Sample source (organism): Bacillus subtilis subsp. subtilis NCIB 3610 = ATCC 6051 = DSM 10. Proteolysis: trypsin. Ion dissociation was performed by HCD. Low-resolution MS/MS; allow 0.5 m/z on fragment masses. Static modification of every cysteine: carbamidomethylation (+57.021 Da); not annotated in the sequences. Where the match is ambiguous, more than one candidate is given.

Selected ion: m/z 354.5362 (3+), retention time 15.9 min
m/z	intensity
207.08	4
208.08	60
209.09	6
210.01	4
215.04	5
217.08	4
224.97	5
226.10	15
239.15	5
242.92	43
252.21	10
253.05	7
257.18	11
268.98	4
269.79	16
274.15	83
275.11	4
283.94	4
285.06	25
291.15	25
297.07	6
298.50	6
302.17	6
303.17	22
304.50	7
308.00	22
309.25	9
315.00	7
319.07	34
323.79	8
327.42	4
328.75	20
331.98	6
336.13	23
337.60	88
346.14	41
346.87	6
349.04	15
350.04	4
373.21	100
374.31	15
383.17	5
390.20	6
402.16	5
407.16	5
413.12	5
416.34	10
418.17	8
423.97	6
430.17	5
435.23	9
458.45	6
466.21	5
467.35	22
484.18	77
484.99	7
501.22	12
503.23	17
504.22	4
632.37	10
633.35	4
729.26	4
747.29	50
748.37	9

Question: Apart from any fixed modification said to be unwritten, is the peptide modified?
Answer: The answer is no.

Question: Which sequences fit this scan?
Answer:
  KSVDESLKR - very high

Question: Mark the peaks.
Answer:
ion	m/z
y2	303.17
y3	416.34
y4	503.23
y4(2+)	252.21
y5	632.37
y6	747.29
y8(2+)	467.35
b4	430.17
b6(2+)	323.79
b8-18(2+)	435.23
y4 iso1	504.22
y5 iso1	633.35
y6 iso1	748.37

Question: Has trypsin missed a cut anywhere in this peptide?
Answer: Missed cleavages: 2; C-terminal to K1 and K8.

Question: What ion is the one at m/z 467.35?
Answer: Peak m/z 467.35 -> y8(2+): the last 8 residues (SVDESLKR), charge 2+.